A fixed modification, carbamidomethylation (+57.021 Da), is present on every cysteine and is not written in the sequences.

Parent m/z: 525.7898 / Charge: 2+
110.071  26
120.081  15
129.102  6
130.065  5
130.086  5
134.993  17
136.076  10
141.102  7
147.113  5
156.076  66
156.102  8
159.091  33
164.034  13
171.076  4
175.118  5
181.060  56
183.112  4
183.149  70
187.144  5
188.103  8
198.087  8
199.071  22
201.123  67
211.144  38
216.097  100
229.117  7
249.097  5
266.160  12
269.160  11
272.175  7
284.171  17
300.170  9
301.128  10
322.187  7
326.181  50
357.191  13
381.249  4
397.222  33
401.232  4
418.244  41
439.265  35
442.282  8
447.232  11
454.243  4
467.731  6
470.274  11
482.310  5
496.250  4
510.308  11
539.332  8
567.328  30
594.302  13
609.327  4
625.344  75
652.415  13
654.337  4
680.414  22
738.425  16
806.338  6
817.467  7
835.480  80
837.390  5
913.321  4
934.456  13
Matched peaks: 156.076 [y1]; 269.160 [y2]; 326.181 [y3]; 439.265 [y4]; 625.344 [y5]; 738.425 [y6]; 835.480 [y7]; 418.244 [y7(2+)]; 216.097 [b2]; 198.087 [b2-H2O]; 199.071 [b2-NH3]; 594.302 [b5-H2O]; 188.103 [a2]; 183.149 [PI-CO internal]; 211.144 [PI internal]; 272.175 [IW-CO internal]; 300.170 [IW internal]; 357.191 [WIG internal]; 397.222 [PIW internal]; 470.274 [IWIG internal]; 510.308 [PIWI internal]; 567.328 [PIWIG internal]; 680.414 [PIWIGL internal]; 110.071 [imm H]; 159.091 [imm W]
Match: SQPIWIGLH - 0.99
Modified residues: none
Elemental formula: C50H75N13O12
Protein match: Regenerating islet-derived protein 4 (REG4, Q9BYZ8)
Position in protein: 89-97
Measured neutral mass: 1049.565 Da
Order taken from the database: S1-Q2

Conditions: Sample organism: Homo sapiens. Dissociation method: HCD.